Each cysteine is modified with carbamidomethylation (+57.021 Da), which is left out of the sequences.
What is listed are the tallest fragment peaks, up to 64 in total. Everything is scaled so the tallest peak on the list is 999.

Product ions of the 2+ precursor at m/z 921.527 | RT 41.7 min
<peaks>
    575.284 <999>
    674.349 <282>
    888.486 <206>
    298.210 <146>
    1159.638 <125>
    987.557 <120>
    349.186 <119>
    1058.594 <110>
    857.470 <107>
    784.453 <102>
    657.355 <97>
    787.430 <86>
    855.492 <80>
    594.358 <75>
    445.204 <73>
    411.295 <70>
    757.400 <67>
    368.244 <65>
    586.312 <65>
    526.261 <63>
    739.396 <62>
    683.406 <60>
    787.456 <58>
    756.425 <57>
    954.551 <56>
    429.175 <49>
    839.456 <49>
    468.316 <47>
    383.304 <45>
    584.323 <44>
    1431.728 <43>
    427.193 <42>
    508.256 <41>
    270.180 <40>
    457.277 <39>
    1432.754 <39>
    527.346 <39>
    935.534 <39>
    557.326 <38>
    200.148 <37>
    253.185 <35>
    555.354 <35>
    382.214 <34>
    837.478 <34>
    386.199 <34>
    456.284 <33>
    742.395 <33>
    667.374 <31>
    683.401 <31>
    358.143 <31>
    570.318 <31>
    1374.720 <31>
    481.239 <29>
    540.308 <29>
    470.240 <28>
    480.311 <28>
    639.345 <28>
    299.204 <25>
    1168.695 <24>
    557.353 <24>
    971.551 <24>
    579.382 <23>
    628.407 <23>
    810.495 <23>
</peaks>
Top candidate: VVVIGSGATAVTLVPEMAK
Reliability: confident
Modified residues: none; Monoisotopic mass: 1841.0332 Da; Cleavages seen: 12 of 18; Protein match: Cyclohexanone monooxygenase (CCNA_02652, A0A0H3CB53); Observed mass: 1841.039 Da; Residues the ladder does not order: G7-A8, P15-E16, M17-K19
Peak labels: 270.180 is internal-VIG | 298.210 is b3 | 349.186 is y3 | 358.143 is internal-PEM | 411.295 is b4 | 468.316 is b5 | 555.354 is b6 | 575.284 is y5 | 594.358 is b7-H2O | 674.349 is y6 | 683.406 is b8 | 784.453 is b9 | 787.430 is y7 | 837.478 is b10-H2O | 855.492 is b10 | 888.486 is y8 | 954.551 is b11 | 987.557 is y9 | 1058.594 is y10 | 1159.638 is y11 | 1168.695 is b13 | 1374.720 is y14 | 1431.728 is y15

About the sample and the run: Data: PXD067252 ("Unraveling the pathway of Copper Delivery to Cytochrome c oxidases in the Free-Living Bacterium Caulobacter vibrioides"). Sample: Caulobacter vibrioides NA1000. Digestion enzyme: trypsin. The mass spectrometer was timsTOF Pro.